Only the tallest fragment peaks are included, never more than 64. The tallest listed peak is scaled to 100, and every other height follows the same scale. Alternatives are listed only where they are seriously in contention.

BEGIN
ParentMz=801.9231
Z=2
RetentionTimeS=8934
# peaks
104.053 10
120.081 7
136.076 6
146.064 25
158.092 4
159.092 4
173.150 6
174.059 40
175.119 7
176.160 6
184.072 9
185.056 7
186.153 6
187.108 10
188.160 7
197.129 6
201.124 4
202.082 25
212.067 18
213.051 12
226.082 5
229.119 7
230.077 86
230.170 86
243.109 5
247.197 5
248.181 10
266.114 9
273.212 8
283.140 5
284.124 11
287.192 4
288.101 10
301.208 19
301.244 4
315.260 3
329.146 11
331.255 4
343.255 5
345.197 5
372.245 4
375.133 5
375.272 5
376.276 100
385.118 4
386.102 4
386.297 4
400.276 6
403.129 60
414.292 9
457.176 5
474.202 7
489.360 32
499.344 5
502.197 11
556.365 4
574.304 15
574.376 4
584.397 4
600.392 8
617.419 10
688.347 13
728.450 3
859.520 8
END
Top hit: [Acetyl]-MNDVEINQQIK[TMT6plex] (confidence 99%)
Elemental formula: C65[13C]4H116N17[15N]O23S
Calculated mass: 1601.8286 Da
Mass error: +1.9 ppm
Bond coverage: 8 of 10
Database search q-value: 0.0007
Order not fixed by the main ion series: E5-I6, N7-Q8
Assigned peaks: 104.053 is imm(M) | 146.064 is a1 | 174.059 is b1 | 230.170 is cleaved tag | 288.101 is b2 | 329.146 is NDV internal | 375.133 is a3 | 376.276 is y1 | 385.118 is b3-18 | 386.102 is b3-17 | 403.129 is b3 | 474.202 is a4 | 489.360 is y2 | 502.197 is b4 | 600.392 is y3-17 | 617.419 is y3 | 728.450 is y4-17 | 859.520 is y5

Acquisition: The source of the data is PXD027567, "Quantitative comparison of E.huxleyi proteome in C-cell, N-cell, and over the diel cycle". Biological source: Emiliania huxleyi. The proteins underwent trypsin digestion. Acquired on Q Exactive HF with HCD.